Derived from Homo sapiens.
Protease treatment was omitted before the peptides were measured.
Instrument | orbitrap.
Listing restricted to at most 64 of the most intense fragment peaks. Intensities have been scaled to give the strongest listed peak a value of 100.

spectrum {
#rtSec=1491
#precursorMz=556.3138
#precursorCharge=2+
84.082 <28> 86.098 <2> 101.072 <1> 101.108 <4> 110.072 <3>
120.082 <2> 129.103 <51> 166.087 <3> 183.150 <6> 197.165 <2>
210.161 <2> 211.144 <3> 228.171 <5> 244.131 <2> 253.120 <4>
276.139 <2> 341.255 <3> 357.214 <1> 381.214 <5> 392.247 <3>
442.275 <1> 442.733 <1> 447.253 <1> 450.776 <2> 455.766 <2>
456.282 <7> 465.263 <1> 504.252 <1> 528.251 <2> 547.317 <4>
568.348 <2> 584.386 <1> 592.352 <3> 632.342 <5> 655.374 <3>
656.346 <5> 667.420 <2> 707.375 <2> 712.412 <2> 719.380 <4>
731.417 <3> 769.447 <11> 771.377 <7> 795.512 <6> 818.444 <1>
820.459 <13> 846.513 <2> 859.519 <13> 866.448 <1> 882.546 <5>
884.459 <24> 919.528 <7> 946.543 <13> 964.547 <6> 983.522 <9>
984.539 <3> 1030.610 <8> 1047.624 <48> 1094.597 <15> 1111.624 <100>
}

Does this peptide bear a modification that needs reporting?
Yes. Modification(s): oxidation on M6.

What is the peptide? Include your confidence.
#1 KVLDKM[Oxidation]KSF (almost certain)

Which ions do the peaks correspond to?
precursor 1111.624, imm(K-NH3) 84.082, y7 884.459, b7 859.519, y7-CH4SO 820.459, b8 946.543, y8 983.522, y8-CH4SO 919.528, y6 771.377, b4 456.282, b7-CH4SO 795.512, y5 656.346, y3 381.214, b2 228.171, b8-CH4SO 882.546, y2 253.120, a1 101.108, precursor-H2O^2 547.317, b6 731.417, b3 341.255, y5-CH4SO 592.352, b2-NH3 211.144, y1 166.087, imm(L/I) 86.098, b2-H2O 210.161, y4 528.251, y6-CH4SO 707.375, imm(F) 120.082, b6-CH4SO 667.420, y7-H2O 866.448, b8-NH3^2 465.263, internal LDKM[Oxidation] 504.252, y7^2 442.733, internal LDK 357.214, b5 584.386